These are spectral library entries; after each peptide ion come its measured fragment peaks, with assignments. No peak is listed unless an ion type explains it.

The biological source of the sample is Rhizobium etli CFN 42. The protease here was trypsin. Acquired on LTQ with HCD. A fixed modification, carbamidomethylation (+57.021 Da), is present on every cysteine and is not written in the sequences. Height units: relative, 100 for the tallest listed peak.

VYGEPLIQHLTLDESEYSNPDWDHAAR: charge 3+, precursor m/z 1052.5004
136.076   50 imm. Y; 175.120   23 y1; 211.145   10 int(PL); 221.093   7 int(YG); 235.145   59 a2;
246.157   10 y2; 263.140   31 b2; 317.195   11 y3; 320.162   32 b3; 350.136   14 int(YGE);
421.211   12 a4; 449.206   11 b4; 452.289   6 int(PLIQ); 454.254   52 y4; 484.225   31 y8++;
569.281   14 y5; 589.349   8 int(PLIQH); 702.434   10 int(PLIQHL); 738.337   7 y6-NH3; 755.362   41 y6;
870.391   12 y7; 967.442   100 y8; 1081.485   24 y9; 1168.518   38 y10; 1184.030   7 y20-NH3++;
1331.581   18 y11; 1345.638   10 y23-NH3++; 1354.147   14 y23++; 1354.648   30 y23++ iso1; 1460.623   6 y12;
1547.658   7 y13
Est. probability: 99%

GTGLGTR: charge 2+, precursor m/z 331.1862
112.088   5 imm. R-NH3; 131.082   39 a2; 141.067   15 b2-H2O; 143.119   16 int(GL-CO); 158.093   28 y1-NH3;
159.077   20 b2; 171.114   4 int(GL); 175.120   59 y1; 198.088   22 b3-H2O; 258.157   3 y2-H2O;
259.141   5 y2-NH3; 276.168   7 y2; 315.179   6 y3-H2O; 316.163   11 y3-NH3; 322.181   4 p-H2O++;
333.190   96 y3; 446.274   21 y4; 486.268   6 y5-NH3; 503.296   100 y5
Est. probability: 99%

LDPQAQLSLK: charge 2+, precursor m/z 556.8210
129.103   2 y1-H2O; 130.087   1 y1-NH3; 147.114   5 y1; 198.125   3 int(PQ-CO); 201.124   9 a2;
226.120   12 int(PQ); 229.119   9 b2; 260.198   2 y2; 297.157   3 int(PQA); 347.231   4 y3;
385.233   1 y7-H2O++; 394.239   1 y7++; 425.216   2 int(PQAQ); 433.761   1 y8-H2O++; 434.252   12 y8-NH3++;
442.765   100 y8++; 460.314   3 y4; 500.280   2 y9++; 538.300   2 int(PQAQL); 588.374   4 y5;
625.332   3 int(PQAQLS); 659.411   24 y6; 770.443   4 y7-NH3; 787.470   13 y7; 884.523   30 y8;
999.549   3 y9
Est. probability: 99%

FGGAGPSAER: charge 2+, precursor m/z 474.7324
120.082   95 imm. F; 158.093   7 y1-NH3; 175.120   41 y1; 177.103   16 a2; 186.088   4 int(GGA);
205.098   38 b2; 262.120   53 b3; 280.147   18 y5++; 305.162   18 a4; 308.658   12 y6++;
333.157   6 b4; 363.682   5 y8-H2O++; 375.200   7 y3; 392.194   5 y9-H2O++; 462.233   71 y4;
465.726   5 p-H2O++; 559.286   55 y5; 616.308   100 y6; 687.344   24 y7; 744.367   57 y8;
801.388   98 y9
Est. probability: 99%

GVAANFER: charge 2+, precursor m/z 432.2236
120.081   10 imm. F; 129.103   86 a2; 157.098   28 b2; 158.093   3 y1-NH3; 175.120   36 y1;
228.135   15 b3; 257.126   5 int(AAN); 304.164   5 y2; 451.232   12 y3; 548.249   7 y4-NH3;
565.276   36 y4; 619.286   3 y5-NH3; 636.313   40 y5; 690.323   4 y6-NH3; 707.350   100 y6
Est. probability: 99%